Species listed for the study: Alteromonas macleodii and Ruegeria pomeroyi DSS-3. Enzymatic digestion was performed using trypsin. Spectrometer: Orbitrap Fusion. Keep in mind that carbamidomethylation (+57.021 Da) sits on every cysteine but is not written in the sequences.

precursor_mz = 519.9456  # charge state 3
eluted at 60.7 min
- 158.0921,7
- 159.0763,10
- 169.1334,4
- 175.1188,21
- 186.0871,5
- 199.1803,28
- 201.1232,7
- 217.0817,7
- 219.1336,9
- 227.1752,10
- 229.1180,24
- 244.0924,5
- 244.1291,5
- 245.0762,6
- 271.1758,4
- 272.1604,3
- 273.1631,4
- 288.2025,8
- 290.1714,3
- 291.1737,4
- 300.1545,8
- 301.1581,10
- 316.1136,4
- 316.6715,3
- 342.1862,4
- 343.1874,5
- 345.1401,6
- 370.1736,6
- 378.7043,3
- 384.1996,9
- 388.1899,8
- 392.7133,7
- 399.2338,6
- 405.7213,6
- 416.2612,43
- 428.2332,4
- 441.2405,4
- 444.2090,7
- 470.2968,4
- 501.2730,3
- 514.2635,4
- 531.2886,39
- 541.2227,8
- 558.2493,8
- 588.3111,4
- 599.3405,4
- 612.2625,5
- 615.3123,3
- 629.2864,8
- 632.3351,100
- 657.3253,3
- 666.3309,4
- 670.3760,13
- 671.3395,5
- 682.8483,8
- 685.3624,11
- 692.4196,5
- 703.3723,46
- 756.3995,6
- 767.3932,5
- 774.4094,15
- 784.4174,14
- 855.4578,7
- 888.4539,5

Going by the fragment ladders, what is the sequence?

The precursor sits at m/z 519.9456 with charge 3+, so the neutral mass is 1556.815 Da.

y ladder as read from the C-terminus, with water plus a proton (19.018) as the base:
y1 175.1188: +156.1010 = R
y2 288.2025: +113.0837 = L/I
y3 416.2612: +128.0587 = Q
y4 531.2886: +115.0274 = D
y5 632.3351: +101.0465 = T
y6 703.3723: +71.0372 = A
y7 774.4094: +71.0371 = A
y8 888.4539: +114.0445 = N
Remaining mass between the last y ion and MH+: 669.37 = a gap, left open

We read the b series from the N-terminus, starting from a proton (1.007):
b2 227.1752: +226.1679 = a gap consistent with L/I + L/I
b4 470.2968: +243.1216 = possibly D + K, or R + S (order not shown)
b5 599.3405: +129.0437 = E
b6 670.3760: +71.0355 = A
b7 784.4174: +114.0414 = N
b8 855.4578: +71.0404 = A

Putting the steps together: {226.1679}{243.1216}EANAATDQLR. This is not a full sequence. L = Leu or Ile.

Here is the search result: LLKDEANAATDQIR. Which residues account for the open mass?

The gap of 226.1679 is LL, calculated 226.168.
The gap of 243.1216 is KD, calculated 243.122.
The peptide's calculated mass is 1556.816 Da.

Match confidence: almost certain
Interpreted peaks:
| m/z | ion |
|---|---|
| 158.0921 | y1-NH3+ |
| 169.1334 | b3-H2O++ |
| 175.1188 | y1+ |
| 186.0871 | internal AN |
| 199.1803 | a2+ |
| 217.0817 | internal TD |
| 227.1752 | b2+ |
| 244.0924 | internal DQ |
| 244.1291 | internal KD |
| 245.0762 | internal DE |
| 271.1758 | y2-NH3+ |
| 288.2025 | y2+ |
| 316.1136 | internal DEA |
| 316.6715 | y5++ |
| 343.1874 | y6-H2O++ |
| 345.1401 | internal TDQ |
| 378.7043 | y7-H2O++ |
| 384.1996 | b7-NH3++ |
| 392.7133 | b7++ |
| 399.2338 | y3-NH3+ |
| 416.2612 | y3+ |
| 428.2332 | b8++ |
| 444.2090 | internal KDEA |
| 470.2968 | b4+ |
| 531.2886 | y4+ |
| 599.3405 | b5+ |
| 615.3123 | y5-NH3+ |
| 632.3351 | y5+ |
| 657.3253 | y12-H2O++ |
| 666.3309 | y12++ |
| 670.3760 | b6+ |
| 685.3624 | y6-H2O+ |
| 703.3723 | y6+ |
| 756.3995 | y7-H2O+ |
| 767.3932 | b7-NH3+ |
| 774.4094 | y7+ |
| 784.4174 | b7+ |
| 855.4578 | b8+ |
| 888.4539 | y8+ |